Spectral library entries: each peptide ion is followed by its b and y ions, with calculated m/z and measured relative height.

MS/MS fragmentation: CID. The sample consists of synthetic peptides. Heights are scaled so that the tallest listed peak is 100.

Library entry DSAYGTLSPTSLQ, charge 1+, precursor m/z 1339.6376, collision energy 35
545.293 73 <y5>
632.325 59 <y6>
708.320 8 <b7>
745.409 8 <y7>
795.352 31 <b8>
846.457 7 <y8>
892.405 3 <b9>
903.478 29 <y9>
993.452 19 <b10>
1066.542 37 <y10>
1080.484 25 <b11>
1137.579 17 <y11>
1193.568 100 <b12>
1224.611 5 <y12>

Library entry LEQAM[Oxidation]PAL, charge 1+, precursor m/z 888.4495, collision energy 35
300.192 4 <y3>
371.193 4 <b3>
442.230 4 <b4>
447.227 6 <y4>
518.264 5 <y5>
589.265 100 <b5>
646.323 9 <y6>
686.318 4 <b6>
757.355 34 <b7>
775.365 1 <y7>

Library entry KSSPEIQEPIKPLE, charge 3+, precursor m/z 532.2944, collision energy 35
216.134 1 <b2>
261.145 12 <y2>
303.166 3 <b3>
321.676 5 <b6(2+)>
348.718 43 <y6(2+)>
358.197 6 <y3>
385.706 13 <b7(2+)>
413.239 3 <y7(2+)>
450.227 36 <b8(2+)>
477.269 6 <y8(2+)>
486.292 5 <y4>
498.753 4 <b9(2+)>
555.295 1 <b10(2+)>
599.376 3 <y5>
619.343 11 <b11(2+)>
642.346 16 <b6>
646.858 2 <y11(2+)>
667.869 2 <b12(2+)>
696.429 50 <y6>
724.411 100 <b13(2+)>
733.891 2 <y13(2+)>
770.404 9 <b7>
825.472 14 <y7>
899.447 13 <b8>
1109.584 1 <b10>

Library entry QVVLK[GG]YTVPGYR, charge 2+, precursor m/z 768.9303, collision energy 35
327.203 2 <b3>
395.204 3 <y3>
423.248 2 <b6(2+)>
440.287 1 <b4>
492.257 100 <y4>
549.291 4 <y8(2+)>
591.325 14 <y5>
605.833 15 <y9(2+)>
655.367 7 <y10(2+)>
682.425 5 <b5>
692.373 13 <y6>
704.901 2 <y11(2+)>
845.488 2 <b6>
855.436 26 <y7>
946.536 4 <b7>
1045.604 28 <b8>
1097.574 7 <y8>
1210.658 5 <y9>
1309.726 4 <y10>
1362.742 1 <b11>

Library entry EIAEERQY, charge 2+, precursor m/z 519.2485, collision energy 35
182.081 26 <y1>
243.134 16 <b2>
310.140 11 <y2>
314.171 4 <b3>
362.667 8 <y5(2+)>
364.682 3 <b6(2+)>
398.185 70 <y6(2+)>
428.712 22 <b7(2+)>
443.214 6 <b4>
454.727 12 <y7(2+)>
466.241 68 <y3>
572.256 3 <b5>
595.283 100 <y4>
724.326 41 <y5>
728.357 6 <b6>
795.363 68 <y6>
856.416 13 <b7>

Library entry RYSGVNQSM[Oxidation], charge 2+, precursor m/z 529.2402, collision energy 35
166.053 19 <y1>
253.085 66 <y2>
320.172 32 <b2>
381.144 28 <y3>
407.204 11 <b3>
464.225 4 <b4>
495.187 100 <y4>
563.294 87 <b5>
651.277 13 <y6>
677.337 26 <b6>
738.309 19 <y7>
805.395 87 <b7>
892.427 57 <b8>

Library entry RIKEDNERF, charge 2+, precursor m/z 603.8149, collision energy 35
270.192 7 <b2>
322.187 20 <y2>
398.287 11 <b3>
451.230 5 <y3>
469.222 2 <y7(2+)>
521.275 75 <b8(2+)>
525.764 9 <y8(2+)>
527.330 9 <b4>
565.273 100 <y4>
642.357 95 <b5>
680.300 11 <y5>
756.400 7 <b6>
809.342 9 <y6>
885.442 16 <b7>
937.437 11 <y7>
1050.521 11 <y8>

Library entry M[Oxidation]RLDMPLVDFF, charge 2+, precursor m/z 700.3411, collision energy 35
313.155 12 <y2>
380.678 2 <b6(2+)>
428.182 12 <y3>
437.220 4 <b7(2+)>
486.754 19 <b8(2+)>
527.250 7 <y4>
532.255 6 <b4>
544.267 49 <b9(2+)>
617.802 100 <b10(2+)>
626.823 3 <y10(2+)>
640.334 1 <y5>
663.295 54 <b5>
737.387 35 <y6>
760.348 2 <b6>
868.427 4 <y7>
873.432 23 <b7>
972.501 69 <b8>
983.454 2 <y8>
1087.527 41 <b9>
1096.538 1 <y9>
1234.596 3 <b10>

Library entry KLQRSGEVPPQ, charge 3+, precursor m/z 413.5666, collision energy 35
147.076 16 <y1>
244.129 12 <y2>
341.182 21 <y3>
400.225 3 <b7(2+)>
449.759 100 <b8(2+)>
498.285 87 <b9(2+)>
499.257 54 <y9(2+)>
546.812 57 <b10(2+)>
555.799 24 <y10(2+)>

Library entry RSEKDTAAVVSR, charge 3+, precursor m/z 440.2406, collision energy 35
175.119 2 <y1>
244.140 5 <b2>
251.143 1 <b4(2+)>
262.151 11 <y2>
308.656 22 <b5(2+)>
352.208 2 <y7(2+)>
359.180 22 <b6(2+)>
361.219 59 <y3>
373.183 21 <b3>
394.698 26 <b7(2+)>
409.722 1 <y8(2+)>
430.217 22 <b8(2+)>
460.288 70 <y4>
473.769 2 <y9(2+)>
479.751 22 <b9(2+)>
501.278 19 <b4>
529.285 4 <b10(2+)>
531.325 100 <y5>
572.801 8 <b11(2+)>
581.807 2 <y11(2+)>
602.362 30 <y6>
616.305 26 <b5>
703.410 10 <y7>
717.353 2 <b6>
788.390 2 <b7>
818.437 4 <y8>